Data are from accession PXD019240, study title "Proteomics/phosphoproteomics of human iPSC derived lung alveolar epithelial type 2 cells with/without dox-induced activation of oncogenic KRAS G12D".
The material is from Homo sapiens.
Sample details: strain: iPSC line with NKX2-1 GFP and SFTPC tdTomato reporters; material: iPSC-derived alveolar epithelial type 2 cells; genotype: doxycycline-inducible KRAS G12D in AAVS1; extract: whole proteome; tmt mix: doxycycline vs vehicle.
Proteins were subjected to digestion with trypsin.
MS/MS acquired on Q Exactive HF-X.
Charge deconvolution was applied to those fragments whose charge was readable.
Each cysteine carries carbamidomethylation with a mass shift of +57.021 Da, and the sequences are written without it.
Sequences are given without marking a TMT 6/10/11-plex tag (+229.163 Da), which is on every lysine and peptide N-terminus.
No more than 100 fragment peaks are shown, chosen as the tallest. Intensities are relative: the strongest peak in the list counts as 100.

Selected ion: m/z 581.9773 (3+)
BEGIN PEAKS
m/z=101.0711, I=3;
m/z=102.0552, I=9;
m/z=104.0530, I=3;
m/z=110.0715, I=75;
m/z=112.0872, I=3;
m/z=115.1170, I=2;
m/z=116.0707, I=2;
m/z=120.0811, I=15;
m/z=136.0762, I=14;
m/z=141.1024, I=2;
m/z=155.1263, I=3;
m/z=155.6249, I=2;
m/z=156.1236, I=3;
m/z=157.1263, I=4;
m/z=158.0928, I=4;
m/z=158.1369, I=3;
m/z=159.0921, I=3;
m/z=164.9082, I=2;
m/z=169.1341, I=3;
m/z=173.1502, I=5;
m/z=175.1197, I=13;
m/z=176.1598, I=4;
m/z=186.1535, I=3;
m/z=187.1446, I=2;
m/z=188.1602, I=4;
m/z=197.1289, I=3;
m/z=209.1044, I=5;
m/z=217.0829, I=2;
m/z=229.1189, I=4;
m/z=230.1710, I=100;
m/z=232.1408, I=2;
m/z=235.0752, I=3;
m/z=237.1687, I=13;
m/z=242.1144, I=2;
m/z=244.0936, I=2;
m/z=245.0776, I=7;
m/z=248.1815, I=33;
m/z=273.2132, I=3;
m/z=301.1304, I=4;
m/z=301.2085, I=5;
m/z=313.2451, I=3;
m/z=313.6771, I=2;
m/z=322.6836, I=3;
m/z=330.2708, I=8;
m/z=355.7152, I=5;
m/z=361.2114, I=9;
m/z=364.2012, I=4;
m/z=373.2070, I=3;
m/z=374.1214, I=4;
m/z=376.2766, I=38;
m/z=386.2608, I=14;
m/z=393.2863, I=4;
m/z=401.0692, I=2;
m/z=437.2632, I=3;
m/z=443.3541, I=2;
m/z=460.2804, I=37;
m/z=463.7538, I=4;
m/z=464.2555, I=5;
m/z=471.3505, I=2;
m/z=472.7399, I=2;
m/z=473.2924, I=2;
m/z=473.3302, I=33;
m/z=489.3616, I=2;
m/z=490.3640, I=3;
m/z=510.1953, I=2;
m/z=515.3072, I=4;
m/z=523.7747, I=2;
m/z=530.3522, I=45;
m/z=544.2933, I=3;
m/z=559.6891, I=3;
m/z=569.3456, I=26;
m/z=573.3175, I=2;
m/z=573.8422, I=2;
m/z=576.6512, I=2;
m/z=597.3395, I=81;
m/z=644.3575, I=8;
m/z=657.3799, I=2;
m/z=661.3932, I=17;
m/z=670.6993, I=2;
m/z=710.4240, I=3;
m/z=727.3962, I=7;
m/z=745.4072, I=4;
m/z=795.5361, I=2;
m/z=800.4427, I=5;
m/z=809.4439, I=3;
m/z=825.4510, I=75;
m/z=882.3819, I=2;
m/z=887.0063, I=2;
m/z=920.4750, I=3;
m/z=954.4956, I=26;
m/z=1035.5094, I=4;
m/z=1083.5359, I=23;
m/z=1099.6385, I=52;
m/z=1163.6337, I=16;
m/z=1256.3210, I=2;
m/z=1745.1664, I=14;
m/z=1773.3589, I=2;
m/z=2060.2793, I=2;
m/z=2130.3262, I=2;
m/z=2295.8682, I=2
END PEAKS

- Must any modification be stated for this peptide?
  Nope.

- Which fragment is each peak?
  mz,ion
230.1710,cleaved tag
597.3395,b3
110.0715,Imm-H
825.4510,b5
530.3522,y3
376.2766,y1
460.2804,b2
473.3302,y2
569.3456,a3
954.4956,b6
1083.5359,b7
661.3932,y4
237.1687,y2^2+
102.0552,Imm-E
361.2114,b1
245.0776,internal-DE
355.7152,b4^2+
229.1189,internal-ID
374.1214,internal-DEE
322.6836,y4-17^2+
104.0530,Imm-M
710.4240,b4
217.0829,internal-DE-28

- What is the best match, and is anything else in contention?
  MVHIDEEMGPK
P(correct): 99%

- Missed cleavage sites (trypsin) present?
  Zero missed sites.

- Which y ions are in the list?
  y1, y2, y3 and y4.